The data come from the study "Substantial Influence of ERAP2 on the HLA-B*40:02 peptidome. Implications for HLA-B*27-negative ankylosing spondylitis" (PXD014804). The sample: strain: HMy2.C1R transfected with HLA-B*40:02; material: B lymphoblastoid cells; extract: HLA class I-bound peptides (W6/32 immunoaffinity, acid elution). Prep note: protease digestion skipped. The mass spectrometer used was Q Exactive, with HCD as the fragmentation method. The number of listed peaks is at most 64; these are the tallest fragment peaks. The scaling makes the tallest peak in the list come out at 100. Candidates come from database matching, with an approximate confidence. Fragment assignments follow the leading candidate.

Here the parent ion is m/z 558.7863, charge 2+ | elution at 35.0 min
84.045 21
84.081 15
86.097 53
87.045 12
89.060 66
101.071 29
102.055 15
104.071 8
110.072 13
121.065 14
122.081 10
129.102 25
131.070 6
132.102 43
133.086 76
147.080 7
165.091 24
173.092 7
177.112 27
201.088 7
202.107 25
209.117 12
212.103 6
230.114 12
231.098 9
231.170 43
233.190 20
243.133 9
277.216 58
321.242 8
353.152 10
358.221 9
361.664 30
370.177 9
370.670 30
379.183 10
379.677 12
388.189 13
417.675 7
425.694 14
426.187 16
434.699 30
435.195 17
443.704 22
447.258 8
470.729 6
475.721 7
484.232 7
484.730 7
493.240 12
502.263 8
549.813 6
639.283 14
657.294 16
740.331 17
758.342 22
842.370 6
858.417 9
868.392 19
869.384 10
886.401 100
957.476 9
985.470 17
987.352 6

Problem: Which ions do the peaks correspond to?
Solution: 84.045 = E-H2O immonium; 86.097 = L/I immonium; 101.071 = Q immonium; 102.055 = a1; 132.102 = y1; 212.103 = internal-QT-H2O; 230.114 = internal-QT; 231.098 = a2; 231.170 = y2; 370.670 = b6-H2O 2+; 379.677 = b6 2+; 434.699 = b7-H2O 2+; 435.195 = b7-NH3 2+; 443.704 = b7 2+; 484.232 = b8-H2O 2+; 484.730 = b8-NH3 2+; 493.240 = b8 2+; 639.283 = b5-H2O; 657.294 = b5; 740.331 = b6-H2O; 758.342 = b6; 868.392 = b7-H2O; 886.401 = b7; 957.476 = a8; 985.470 = b8

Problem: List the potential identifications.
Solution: EERNQTQVL
Confidence: 0.95
Runners-up: none